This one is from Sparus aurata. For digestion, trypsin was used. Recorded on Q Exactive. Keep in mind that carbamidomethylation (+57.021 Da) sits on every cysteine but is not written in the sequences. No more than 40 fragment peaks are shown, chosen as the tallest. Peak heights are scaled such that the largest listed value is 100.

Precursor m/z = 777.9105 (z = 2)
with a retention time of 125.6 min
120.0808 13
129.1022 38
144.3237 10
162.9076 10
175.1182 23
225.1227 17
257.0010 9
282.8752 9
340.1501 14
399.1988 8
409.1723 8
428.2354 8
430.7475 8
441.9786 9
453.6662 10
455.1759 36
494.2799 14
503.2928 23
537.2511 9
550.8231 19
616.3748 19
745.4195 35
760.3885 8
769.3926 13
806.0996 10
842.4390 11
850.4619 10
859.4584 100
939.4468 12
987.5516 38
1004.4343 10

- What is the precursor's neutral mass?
  A neutral mass of 1553.806 Da follows from (m/z − 1.00728) × 2.

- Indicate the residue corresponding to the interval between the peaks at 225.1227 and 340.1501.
  Gap of 115.0274 observed, consistent with residue mass 115.0269 for aspartate (D).

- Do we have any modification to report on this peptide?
  Yes - cyclisation to pyroglutamate on the N-terminus.

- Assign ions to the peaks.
  y1 +R: 175.12
y4 +SQL: 503.29
y5 +L: 616.37
y6 +E: 745.42
y7 +N: 859.46
y8 +K: 987.55
y8++: 494.28
y9++ +L: 550.82
b2 +[Gln->pyro-Glu]-QL: 225.12
b3 +D: 340.15
b4 +D: 455.18
b8: 939.45
y7-NH3: 842.44
precursor-NH3++: 769.39

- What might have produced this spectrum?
  [Gln->pyro-Glu]-QLDDLKNELSQLR
Chance of being right: 0.99